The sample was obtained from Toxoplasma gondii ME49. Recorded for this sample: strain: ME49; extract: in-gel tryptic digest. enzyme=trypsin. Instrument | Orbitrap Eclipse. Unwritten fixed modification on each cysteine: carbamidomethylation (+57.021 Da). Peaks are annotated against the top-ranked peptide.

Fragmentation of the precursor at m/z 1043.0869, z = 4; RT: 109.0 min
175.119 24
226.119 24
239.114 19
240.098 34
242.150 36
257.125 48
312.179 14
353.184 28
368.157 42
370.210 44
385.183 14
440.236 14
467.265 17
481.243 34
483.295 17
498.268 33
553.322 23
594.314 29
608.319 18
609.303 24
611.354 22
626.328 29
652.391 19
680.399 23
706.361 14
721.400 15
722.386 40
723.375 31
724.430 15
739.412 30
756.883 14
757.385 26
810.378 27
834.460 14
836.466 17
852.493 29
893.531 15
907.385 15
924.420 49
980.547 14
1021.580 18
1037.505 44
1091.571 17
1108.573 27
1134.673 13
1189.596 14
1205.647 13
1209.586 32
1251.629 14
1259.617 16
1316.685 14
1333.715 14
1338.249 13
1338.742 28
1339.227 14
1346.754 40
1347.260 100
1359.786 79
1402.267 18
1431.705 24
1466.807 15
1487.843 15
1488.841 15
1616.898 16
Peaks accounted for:
- 175.119: y1
- 226.119: int. QP
- 239.114: b2-H2O
- 240.098: b2-NH3
- 242.150: int. QL
- 257.125: b2
- 312.179: y2
- 368.157: b3-NH3
- 370.210: int. QQL
- 385.183: b3
- 440.236: y3
- 467.265: int. LQQP
- 481.243: b4-NH3
- 483.295: int. QLQL
- 498.268: b4
- 553.322: y4
- 608.319: b5-H2O
- 609.303: b5-NH3
- 626.328: b5
- 652.391: y5
- 680.399: y11 2+
- 721.400: b6-H2O
- 722.386: b6-NH3
- 723.375: int. PQLQQQ
- 739.412: b6
- 852.493: b7
- 893.531: y7
- 980.547: b8
- 1021.580: y8
- 1134.673: y9
- 1338.249: y22-NH3 2+
- 1338.742: y22-NH3 2+ 13C
- 1346.754: y22 2+
- 1347.260: y22 2+ 13C
- 1359.786: y11
- 1402.267: y23-NH3 2+
- 1487.843: y12
- 1488.841: y12 13C
Peptide candidates:
1. QQQLQLLQQLQQPQLQQQLLQQQPQLQQLVLQHR [confident, 99%]
Theoretical neutral mass: 4168.2981 Da; Mass error: +4.9 ppm; Explained intensity: 66%; Cleavages seen: 18 of 33; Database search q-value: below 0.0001; Source protein: Uncharacterized protein (TGME49_299250, A0A125YUL4); Protein's organism: Toxoplasma gondii; Residues whose order the peaks leave open: Q9-Q12, P13-Q22, P24-Q25, Q28-L29